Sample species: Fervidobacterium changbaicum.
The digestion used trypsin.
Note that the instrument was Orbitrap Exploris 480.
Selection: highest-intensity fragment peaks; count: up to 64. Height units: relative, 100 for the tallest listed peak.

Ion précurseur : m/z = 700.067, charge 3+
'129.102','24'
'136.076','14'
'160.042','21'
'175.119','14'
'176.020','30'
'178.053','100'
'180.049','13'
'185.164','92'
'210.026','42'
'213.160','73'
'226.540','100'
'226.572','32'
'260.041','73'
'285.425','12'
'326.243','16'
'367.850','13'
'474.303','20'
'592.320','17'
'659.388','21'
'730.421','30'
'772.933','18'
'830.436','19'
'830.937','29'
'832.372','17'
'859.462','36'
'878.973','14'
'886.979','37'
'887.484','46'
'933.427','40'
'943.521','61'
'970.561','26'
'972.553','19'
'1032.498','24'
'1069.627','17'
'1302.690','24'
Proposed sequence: LVILDNKSDKIEAANVVTR
Match probability: 0.99
Close rivals: none
Intensity explained: 45% | Organism: Fervidobacterium changbaicum | Measured neutral mass: 2097.179 Da
Assigned peaks:
m/z 175.119: y1
m/z 185.164: a2
m/z 213.160: b2
m/z 326.243: b3
m/z 474.303: y4
m/z 659.388: y6
m/z 730.421: y7
m/z 830.436: y15++
m/z 830.937: y15++ isotope
m/z 859.462: y8
m/z 886.979: y16++
m/z 887.484: y16++ isotope
m/z 943.521: y17++
m/z 972.553: y9
m/z 1302.690: y12
Probable co-eluting peptide: KVITTAEGGLVVTNDDEIAR/3 at m/z 701.04, with y8 933.427, b10 970.561, y9 1032.498, b11 1069.627